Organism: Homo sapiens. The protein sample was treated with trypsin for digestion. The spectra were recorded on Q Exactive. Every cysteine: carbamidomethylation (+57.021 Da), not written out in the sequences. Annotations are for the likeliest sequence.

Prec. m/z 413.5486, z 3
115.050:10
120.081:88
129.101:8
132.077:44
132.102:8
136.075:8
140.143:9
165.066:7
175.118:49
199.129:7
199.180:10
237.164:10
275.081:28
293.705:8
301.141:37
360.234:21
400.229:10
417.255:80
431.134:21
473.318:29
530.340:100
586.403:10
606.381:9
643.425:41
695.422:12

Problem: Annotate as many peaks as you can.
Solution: 175.118 (y1), 417.255 (y2), 530.340 (y3), 643.425 (y4), 275.081 (b2), 400.229 (y2-NH3), 431.134 (b4-H2O), 120.081 (immonium F)

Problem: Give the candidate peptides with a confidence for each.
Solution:
1. NCSSFLIK[+114.0429]R (very strong, 99%)

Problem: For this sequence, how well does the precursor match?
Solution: With a calculated m/z of 413.5485, the error comes to +0.2 ppm.

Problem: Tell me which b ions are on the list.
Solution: b2.